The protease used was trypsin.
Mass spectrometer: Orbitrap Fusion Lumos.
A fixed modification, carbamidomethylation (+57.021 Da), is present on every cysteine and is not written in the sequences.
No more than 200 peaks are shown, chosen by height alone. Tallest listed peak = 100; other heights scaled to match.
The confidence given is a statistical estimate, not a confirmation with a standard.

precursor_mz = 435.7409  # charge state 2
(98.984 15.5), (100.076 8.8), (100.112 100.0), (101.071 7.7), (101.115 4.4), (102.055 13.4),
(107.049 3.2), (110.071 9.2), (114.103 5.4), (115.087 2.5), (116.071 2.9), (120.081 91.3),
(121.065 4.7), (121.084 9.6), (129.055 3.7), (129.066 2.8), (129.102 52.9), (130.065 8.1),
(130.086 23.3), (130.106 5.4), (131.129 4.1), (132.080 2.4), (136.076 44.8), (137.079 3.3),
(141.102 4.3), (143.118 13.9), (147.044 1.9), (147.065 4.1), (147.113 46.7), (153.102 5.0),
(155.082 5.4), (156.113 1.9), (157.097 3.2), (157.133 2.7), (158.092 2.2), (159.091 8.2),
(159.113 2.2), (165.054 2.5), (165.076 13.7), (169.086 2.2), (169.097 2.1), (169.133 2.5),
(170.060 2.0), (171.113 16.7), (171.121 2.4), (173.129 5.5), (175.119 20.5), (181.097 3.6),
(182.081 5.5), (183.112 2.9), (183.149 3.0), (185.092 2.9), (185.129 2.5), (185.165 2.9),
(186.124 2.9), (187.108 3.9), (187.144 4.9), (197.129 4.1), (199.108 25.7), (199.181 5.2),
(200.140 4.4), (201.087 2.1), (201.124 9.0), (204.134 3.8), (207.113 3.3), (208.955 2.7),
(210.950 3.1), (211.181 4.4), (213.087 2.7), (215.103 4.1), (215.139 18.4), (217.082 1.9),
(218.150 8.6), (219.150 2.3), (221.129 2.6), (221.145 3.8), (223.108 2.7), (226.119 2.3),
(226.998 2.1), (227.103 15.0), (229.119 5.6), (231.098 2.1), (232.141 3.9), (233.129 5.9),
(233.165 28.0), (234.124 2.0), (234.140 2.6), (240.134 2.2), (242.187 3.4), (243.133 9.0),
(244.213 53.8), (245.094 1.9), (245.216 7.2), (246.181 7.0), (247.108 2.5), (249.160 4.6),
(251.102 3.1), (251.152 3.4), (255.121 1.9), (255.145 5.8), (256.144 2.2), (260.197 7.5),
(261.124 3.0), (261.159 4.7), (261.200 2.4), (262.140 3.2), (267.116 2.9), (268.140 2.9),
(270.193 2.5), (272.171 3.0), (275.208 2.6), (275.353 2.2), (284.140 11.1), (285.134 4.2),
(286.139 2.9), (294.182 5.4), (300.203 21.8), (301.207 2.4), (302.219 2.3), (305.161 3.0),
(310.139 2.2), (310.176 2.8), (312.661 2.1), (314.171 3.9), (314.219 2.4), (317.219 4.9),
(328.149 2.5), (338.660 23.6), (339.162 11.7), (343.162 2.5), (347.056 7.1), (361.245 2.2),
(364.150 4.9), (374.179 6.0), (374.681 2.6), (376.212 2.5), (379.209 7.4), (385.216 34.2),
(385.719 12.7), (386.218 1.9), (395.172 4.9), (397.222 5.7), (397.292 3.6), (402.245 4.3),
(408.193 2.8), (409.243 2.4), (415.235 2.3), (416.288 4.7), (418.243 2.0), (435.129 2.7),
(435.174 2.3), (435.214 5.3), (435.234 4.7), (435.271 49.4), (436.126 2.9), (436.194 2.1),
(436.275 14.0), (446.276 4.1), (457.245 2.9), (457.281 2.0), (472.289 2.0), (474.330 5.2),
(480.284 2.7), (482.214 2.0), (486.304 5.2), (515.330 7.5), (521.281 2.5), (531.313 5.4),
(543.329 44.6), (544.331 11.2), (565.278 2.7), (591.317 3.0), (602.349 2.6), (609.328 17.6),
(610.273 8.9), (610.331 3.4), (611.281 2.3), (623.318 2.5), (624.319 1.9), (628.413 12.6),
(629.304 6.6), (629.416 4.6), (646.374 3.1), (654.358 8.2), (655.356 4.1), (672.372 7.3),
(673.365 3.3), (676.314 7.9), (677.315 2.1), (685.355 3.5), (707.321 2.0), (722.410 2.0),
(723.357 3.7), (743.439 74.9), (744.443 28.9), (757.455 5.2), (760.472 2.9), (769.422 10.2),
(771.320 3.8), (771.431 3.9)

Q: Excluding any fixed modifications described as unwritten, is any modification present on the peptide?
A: No.

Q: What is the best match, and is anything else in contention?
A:
1. TPEPWLK (prob. 99%)

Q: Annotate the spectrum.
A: 147.113: y1+, 260.197: y2+, 446.276: y3+, 543.329: y4+, 272.171: y4++, 672.372: y5+, 769.422: y6+, 385.216: y6++, 199.108: b2+, 328.149: b3+, 129.102: y1-H2O+, 130.086: y1-NH3+, 242.187: y2-H2O+, 654.358: y5-H2O+, 376.212: y6-H2O++, 181.097: b2-H2O+, 310.139: b3-H2O+, 171.113: a2+, 102.055: immonium E, 159.091: immonium W, 130.106: y1-H2O+ M+1, 261.200: y2+ M+1, 385.719: y6++ M+1, 386.218: y6++ M+2, 544.331: y4+ M+1, 655.356: y5-H2O+ M+1
Probably mixed in: LEIIVQR/2 at m/z 435.77, with 175.119: y1+, 243.133: b2+, 402.245: y3+, 515.330: y4+, 628.413: y5+, 757.455: y6+